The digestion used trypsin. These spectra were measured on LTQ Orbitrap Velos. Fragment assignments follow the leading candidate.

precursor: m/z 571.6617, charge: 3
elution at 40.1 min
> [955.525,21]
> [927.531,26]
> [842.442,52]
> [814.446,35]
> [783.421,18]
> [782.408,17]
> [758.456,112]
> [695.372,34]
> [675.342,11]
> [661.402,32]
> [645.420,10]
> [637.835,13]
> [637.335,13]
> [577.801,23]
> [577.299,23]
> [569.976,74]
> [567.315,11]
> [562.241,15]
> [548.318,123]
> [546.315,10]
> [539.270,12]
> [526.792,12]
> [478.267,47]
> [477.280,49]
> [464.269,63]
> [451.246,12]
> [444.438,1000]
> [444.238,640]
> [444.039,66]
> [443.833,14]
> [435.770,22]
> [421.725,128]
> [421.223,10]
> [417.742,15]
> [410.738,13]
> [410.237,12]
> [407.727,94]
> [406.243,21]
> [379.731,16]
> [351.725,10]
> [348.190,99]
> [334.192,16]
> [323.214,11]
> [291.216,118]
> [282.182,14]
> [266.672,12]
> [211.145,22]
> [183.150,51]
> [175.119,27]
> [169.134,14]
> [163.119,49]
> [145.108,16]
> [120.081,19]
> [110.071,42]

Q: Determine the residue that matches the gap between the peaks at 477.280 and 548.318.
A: The gap amounts to 71.038; the matching residue is alanine (A) at residue mass 71.037.

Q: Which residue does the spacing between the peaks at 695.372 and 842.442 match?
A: The peaks are 147.070 apart, matching phenylalanine (F) with residue mass 147.068.

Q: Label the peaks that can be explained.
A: y1 291.216 | y2 406.243 | y3 477.280 | y4 548.318 | y5 661.402 | y6 758.456 | y6^2+ 379.731 | b3 567.315 | b4 695.372 | b4^2+ 348.190 | b5 842.442 | b5^2+ 421.725 | b6 955.525 | b6^2+ 478.267 | b7^2+ 526.792 | a5 814.446 | a6 927.531 | internal-PIA 282.182 | imm(H) 110.071 | imm(F) 120.081 | intact tag 145.108

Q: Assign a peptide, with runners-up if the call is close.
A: (itraq4)-RHEQFIPIAADK(itraq4)
Certainty: firm

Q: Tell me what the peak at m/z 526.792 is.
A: That peak, m/z 526.792, is b7^2+: the first 7 residues (RHEQFIP), charge 2+.

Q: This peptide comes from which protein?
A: Protein PRRC2C (PRRC2C, Q9Y520), residues 1393 to 1404.

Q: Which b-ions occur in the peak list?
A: b3, b4, b5, b6 and b7.

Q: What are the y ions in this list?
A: y1, y2, y3, y4, y5 and y6.